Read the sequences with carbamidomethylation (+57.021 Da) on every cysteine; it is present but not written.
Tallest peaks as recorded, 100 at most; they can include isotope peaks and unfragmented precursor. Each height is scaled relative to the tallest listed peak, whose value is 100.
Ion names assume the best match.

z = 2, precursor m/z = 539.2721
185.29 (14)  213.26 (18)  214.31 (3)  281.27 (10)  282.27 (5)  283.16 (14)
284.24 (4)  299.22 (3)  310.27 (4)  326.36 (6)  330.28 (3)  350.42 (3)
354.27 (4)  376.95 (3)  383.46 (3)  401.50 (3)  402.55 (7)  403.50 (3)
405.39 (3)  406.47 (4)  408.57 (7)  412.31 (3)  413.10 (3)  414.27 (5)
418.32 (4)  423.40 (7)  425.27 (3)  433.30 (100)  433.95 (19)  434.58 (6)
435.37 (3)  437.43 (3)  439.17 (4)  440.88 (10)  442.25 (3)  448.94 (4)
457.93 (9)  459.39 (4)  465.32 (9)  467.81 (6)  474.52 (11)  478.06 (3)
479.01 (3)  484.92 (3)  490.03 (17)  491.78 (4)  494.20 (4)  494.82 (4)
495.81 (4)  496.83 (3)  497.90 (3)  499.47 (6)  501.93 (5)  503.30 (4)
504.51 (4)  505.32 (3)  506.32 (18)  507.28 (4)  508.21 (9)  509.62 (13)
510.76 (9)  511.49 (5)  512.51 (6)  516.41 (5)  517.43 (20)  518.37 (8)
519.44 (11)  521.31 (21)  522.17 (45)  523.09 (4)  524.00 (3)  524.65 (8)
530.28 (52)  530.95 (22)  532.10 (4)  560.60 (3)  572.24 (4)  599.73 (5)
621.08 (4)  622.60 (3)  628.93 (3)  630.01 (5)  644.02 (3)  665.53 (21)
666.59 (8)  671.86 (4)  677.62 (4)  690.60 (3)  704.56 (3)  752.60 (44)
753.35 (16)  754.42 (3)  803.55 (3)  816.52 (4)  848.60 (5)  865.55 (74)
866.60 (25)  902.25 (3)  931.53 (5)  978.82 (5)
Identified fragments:
  752.60 y5
  865.55 y6 +L
  433.30 y6^2+
  490.03 y7^2+ +I
  213.26 b2 +VI
  326.36 b3 +L
  931.53 b7
  440.88 y7-H3PO4^2+
  437.43 b4-NH3
  185.29 a2
  530.28 precursor-H2O^2+
  866.60 y6 M+1
Candidate sequences:
#1 VILQS(ph)YFK, weak, 60%
#2 VILQSY(ph)FK, very weak, 25%
#3 something unlisted, very weak, 15%
The site of the modification is ambiguous.
Observed mass: 1076.530 Da

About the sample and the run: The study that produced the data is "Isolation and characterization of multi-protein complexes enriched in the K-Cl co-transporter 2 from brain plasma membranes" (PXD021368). Origin (species): Mus musculus. Experimental condition: material: forebrain plasma membrane. The instrument used was LTQ Orbitrap Velos. The fragment scans are low resolution (about ±0.5 m/z).